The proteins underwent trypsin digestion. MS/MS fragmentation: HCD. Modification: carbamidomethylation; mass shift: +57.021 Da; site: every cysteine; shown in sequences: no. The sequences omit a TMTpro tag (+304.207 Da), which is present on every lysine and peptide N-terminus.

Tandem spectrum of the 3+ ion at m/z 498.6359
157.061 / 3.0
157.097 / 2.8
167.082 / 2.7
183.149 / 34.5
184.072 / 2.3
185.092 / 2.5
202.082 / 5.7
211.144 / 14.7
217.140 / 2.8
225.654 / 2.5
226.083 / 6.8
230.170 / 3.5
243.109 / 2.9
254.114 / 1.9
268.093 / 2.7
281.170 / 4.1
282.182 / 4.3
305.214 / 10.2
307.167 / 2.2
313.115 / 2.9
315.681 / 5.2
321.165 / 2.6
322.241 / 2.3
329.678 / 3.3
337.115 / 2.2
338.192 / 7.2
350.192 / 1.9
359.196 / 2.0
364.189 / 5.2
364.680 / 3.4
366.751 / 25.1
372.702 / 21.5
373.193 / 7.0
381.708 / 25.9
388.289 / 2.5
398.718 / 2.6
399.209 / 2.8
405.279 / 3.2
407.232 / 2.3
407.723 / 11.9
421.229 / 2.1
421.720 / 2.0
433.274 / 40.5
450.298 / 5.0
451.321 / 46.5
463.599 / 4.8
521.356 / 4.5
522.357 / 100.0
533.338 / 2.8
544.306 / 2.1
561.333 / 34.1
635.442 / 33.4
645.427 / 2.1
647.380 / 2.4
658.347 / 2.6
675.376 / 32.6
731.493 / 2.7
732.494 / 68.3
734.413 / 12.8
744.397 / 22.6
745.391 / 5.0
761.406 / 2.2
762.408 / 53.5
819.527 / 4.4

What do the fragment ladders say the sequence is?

The 3+ precursor at m/z 498.6359 corresponds to a neutral mass of 1492.886 Da.

Beginning at water plus a proton (19.018), read the y ions from the C-terminus:
y1 451.321: +432.303 = K(+304.21)
y2 522.357: +71.036 = A
y3 635.442: +113.085 = L/I
y4 732.494: +97.052 = P
y5 819.527: +87.033 = S
Subtracting the last y ion from MH+: 674.37 = a gap of unknown composition

With a proton (1.007) as the starting point, the b ladder from the N-terminus reads:
b1 433.274: +432.267 = Q with the terminal +304.21
b2 561.333: +128.059 = Q
b3 675.376: +114.043 = N
b4 762.408: +87.032 = S

The matched peptide is QQNSPLAK, calculated mass 1492.886 Da. Caveat: nothing in these steps tells L from I.

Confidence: confident, 99%
Peak annotations: 522.357 = y2, 732.494 = y4, 762.408 = b4, 451.321 = y1, 433.274 = b1, 183.149 = internal-PL-CO, 561.333 = b2, 635.442 = y3, 675.376 = b3, 366.751 = y4²⁺, 744.397 = b4-H2O, 211.144 = internal-PL, 734.413 = a4, 305.214 = tag ion, 202.082 = internal-NS, 819.527 = y5, 282.182 = internal-PLA, 405.279 = a1, 243.109 = internal-QN, 157.097 = internal-SP-CO, 533.338 = a2, 167.082 = internal-SP-H2O, 658.347 = b3-NH3, 185.092 = internal-SP, 647.380 = a3, 184.072 = internal-NS-H2O, 544.306 = b2-NH3